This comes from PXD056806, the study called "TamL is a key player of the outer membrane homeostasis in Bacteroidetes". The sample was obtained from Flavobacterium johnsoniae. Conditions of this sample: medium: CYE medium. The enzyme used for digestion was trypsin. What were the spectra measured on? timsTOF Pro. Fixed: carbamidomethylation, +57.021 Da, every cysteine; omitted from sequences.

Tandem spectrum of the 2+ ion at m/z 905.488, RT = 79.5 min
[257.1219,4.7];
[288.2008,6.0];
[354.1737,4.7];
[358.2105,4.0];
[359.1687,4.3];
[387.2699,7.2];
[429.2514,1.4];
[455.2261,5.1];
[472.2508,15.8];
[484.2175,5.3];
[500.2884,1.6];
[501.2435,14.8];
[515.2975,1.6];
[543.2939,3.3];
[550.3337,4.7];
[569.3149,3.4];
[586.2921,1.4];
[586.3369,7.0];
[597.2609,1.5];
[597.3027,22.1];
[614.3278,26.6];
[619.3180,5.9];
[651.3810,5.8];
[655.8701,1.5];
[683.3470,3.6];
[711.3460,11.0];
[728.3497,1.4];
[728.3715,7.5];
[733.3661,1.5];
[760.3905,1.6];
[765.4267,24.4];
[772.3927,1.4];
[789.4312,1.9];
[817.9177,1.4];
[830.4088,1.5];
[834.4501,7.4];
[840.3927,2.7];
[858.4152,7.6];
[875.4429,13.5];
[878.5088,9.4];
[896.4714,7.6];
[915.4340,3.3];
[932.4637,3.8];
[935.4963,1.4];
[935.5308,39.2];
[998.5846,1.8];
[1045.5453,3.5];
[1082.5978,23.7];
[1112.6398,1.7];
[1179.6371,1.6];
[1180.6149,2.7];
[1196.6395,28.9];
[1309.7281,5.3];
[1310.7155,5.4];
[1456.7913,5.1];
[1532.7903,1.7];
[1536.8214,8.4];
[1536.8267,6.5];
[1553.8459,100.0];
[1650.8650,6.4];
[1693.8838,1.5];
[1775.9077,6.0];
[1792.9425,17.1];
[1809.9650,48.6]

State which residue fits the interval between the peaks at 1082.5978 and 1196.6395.
Between the peaks lies a gap of 114.0417, matching asparagine (N), for which the residue mass is 114.0429.

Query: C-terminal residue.
R, that is, arginine.

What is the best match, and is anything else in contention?
AANPFLNFGINTYVIR (near certain, 99%)

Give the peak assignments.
[(257.1219, "b3"), (288.2008, "y2"), (354.1737, "b4"), (358.2105, "internal PFL"), (359.1687, "internal NPF"), (387.2699, "y3"), (484.2175, "b5-NH3"), (501.2435, "b5"), (550.3337, "y4"), (586.3369, "a6"), (597.3027, "b6-NH3"), (614.3278, "b6"), (651.3810, "y5"), (711.3460, "b7-NH3"), (728.3715, "b7"), (765.4267, "y6"), (834.4501, "y14²⁺"), (858.4152, "b8-NH3"), (875.4429, "b8"), (878.5088, "y7"), (896.4714, "prec-H2O²⁺"), (915.4340, "b9-NH3"), (932.4637, "b9"), (935.5308, "y8"), (1045.5453, "b10"), (1082.5978, "y9"), (1196.6395, "y10"), (1309.7281, "y11"), (1456.7913, "y12"), (1536.8214, "y13-NH3"), (1553.8459, "y13"), (1650.8650, "y14-NH3"), (1809.9650, "prec")]

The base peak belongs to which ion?
m/z 1553.8459 is identified as y13, representing the last 13 residues (PFLNFGINTYVIR), charge 1+.